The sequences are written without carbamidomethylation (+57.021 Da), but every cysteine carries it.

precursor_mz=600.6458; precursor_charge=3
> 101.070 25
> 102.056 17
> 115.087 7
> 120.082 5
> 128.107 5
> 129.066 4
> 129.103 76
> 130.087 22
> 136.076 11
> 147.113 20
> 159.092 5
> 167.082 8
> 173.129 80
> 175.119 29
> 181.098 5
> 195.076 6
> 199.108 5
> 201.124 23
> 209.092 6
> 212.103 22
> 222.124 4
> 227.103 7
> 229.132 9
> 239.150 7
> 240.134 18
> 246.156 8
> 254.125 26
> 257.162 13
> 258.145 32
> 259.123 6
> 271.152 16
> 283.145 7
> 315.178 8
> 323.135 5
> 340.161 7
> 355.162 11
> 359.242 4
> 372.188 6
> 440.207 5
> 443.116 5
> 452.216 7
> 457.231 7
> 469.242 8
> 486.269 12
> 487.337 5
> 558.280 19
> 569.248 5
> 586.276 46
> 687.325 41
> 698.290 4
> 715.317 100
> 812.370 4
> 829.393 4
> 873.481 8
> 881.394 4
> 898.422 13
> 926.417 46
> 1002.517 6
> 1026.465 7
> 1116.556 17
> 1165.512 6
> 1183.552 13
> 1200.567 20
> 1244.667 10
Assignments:
175.119  y1
246.156  y2
359.242  y3
487.337  y4
873.481  y7
1002.517  y8
1116.556  y9
1244.667  y10
201.124  b2
229.132  y2-NH3
173.129  a2
101.070  Imm-Q
102.056  Imm-E
Assignment: TVEPEKNEEQEKIAR - 99%
PTMs: none; Elemental formula: C75H126N22O29; Calculated mass: 1798.9061 Da; Error: +5.3 ppm; Matched intensity: 24%; Bond coverage: 9 of 14; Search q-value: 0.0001; Observed mass: 1798.916 Da
Looks chimeric with: NRWEEPNQK [z=2] - y1 147.113, b2 271.152, b3 457.231, y4 486.269, b4 586.276, b5 715.317, b6 812.370, b7 926.417

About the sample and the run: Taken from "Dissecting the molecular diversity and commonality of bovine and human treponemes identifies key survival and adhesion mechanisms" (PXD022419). Peptides were produced with trypsin as the protease. The mass spectrometer used for acquisition was Q Exactive.